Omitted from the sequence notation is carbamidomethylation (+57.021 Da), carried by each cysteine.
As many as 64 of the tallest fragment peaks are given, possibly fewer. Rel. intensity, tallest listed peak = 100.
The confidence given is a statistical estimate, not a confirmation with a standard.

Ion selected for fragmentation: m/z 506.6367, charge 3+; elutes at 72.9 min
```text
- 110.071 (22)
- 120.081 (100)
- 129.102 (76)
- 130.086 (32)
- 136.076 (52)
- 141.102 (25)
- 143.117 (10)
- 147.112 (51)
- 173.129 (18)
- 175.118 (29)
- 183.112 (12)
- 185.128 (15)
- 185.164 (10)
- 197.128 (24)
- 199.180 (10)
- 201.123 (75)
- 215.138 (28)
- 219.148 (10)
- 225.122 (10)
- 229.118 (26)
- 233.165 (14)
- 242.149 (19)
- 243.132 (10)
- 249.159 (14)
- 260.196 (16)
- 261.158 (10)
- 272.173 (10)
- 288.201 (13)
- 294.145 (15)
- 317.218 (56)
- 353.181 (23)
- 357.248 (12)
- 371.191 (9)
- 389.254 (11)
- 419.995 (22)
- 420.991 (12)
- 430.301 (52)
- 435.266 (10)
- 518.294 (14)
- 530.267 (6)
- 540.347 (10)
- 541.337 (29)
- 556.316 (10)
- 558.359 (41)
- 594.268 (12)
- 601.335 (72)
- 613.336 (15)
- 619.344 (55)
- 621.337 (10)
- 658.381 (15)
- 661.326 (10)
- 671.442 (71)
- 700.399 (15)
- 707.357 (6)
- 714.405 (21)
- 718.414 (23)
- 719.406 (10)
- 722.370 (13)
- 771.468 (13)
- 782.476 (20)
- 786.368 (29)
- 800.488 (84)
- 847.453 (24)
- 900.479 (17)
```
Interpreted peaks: {"147.112": "y1+", "260.196": "y2+", "317.218": "y3+", "430.301": "y4+", "558.359": "y5+", "671.442": "y6+", "800.488": "y7+", "389.254": "b3+", "518.294": "b4+", "619.344": "b5+", "718.414": "b6+", "847.453": "b7+", "129.102": "y1-H2O+", "130.086": "y1-NH3+", "541.337": "y5-NH3+", "782.476": "y7-H2O+", "556.316": "y10-H2O++", "700.399": "b6-H2O+", "621.337": "b11-NH3++", "173.129": "internal-TV-CO", "183.112": "internal-TV-H2O", "201.123": "internal-TV", "215.138": "internal-LE-CO", "225.122": "internal-LE-H2O", "229.118": "internal-VE", "233.165": "internal-FL-CO", "242.149": "internal-LQ", "243.132": "internal-LE", "261.158": "internal-FL", "353.181": "internal-ELQ-H2O", "371.191": "internal-ELQ", "120.081": "imm. F"}
Possible sequences:
1) KFLETVELQIGLK (99%)
Calculated mass: 1516.8865 Da; Cleavages seen: 10 of 12; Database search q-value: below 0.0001; Source protein: Large ribosomal subunit protein uL1 (100115429, A0A7M7GFF0); Residues: 27-39; Measured neutral mass: 1516.888 Da; Stretches of unproven order: K1-L3

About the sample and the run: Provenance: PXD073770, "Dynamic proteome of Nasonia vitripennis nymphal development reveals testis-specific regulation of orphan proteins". Material from Nasonia vitripennis was analysed. The protein sample was treated with trypsin for digestion. The mass spectrometer was Q Exactive HF.